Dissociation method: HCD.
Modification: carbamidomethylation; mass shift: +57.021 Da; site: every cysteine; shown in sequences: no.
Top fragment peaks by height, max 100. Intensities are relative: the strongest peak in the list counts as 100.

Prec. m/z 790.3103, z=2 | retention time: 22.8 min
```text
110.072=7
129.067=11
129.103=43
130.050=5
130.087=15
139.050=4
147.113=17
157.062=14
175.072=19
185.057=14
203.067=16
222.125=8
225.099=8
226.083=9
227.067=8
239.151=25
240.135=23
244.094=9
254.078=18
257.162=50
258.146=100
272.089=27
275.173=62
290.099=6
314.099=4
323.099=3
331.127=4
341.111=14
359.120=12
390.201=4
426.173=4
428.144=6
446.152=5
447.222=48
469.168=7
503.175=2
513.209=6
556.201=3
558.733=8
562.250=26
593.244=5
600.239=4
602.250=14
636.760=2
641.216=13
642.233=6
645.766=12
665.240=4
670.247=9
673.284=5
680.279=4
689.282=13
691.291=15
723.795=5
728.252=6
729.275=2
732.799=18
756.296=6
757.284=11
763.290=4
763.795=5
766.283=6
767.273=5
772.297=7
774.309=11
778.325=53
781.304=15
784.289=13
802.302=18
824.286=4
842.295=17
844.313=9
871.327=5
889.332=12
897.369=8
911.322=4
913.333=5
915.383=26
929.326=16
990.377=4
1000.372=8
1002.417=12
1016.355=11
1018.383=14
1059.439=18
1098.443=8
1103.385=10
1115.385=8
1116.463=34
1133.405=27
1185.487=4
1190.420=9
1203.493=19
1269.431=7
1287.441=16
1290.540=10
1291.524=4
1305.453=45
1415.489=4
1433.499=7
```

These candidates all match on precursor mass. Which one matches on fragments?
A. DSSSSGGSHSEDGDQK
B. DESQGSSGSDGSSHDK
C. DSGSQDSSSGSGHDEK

A: DSSSSGGSHSEDGDQK.

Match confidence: 99%
Peak annotations: 110.07: Imm-H | 129.10: y1-H2O | 130.09: y1-NH3 | 147.11: y1 | 175.07: a2 | 185.06: b2-H2O | 203.07: b2 | 225.10: int(SH) | 244.09: int(DQ) | 257.16: y2-H2O | 258.15: y2-NH3 | 272.09: b3-H2O | 275.17: y2 | 290.10: b3 | 359.12: b4-H2O | 390.20: y3 | 446.15: b5-H2O | 447.22: y4 | 469.17: int(HSED) | 503.18: b6-H2O | 558.73: y11++ | 562.25: y5 | 593.24: y12-H2O++ | 602.25: y12++ | 636.76: y13-H2O++ | 645.77: y13++ | 665.24: b8 | 673.28: y6-H2O | 680.28: y14-H2O++ | 689.28: y14++ | 691.29: y6 | 723.80: y15-H2O++ | 732.80: y15++ | 774.31: a9 | 778.33: y7 | 781.30: precursor-H2O++ | 784.29: b9-H2O | 802.30: b9 | 871.33: b10-H2O | 889.33: b10 | 897.37: y8-H2O | 915.38: y8 | 990.38: a11 | 1000.37: b11-H2O | 1002.42: y9 | 1018.38: b11 | 1059.44: y10 | 1098.44: y11-H2O | 1115.39: b12-H2O | 1116.46: y11 | 1133.41: b12 | 1185.49: y12-H2O | 1190.42: b13 | 1203.49: y12 | 1287.44: b14-H2O | 1305.45: b14 | 1415.49: b15-H2O | 1433.50: b15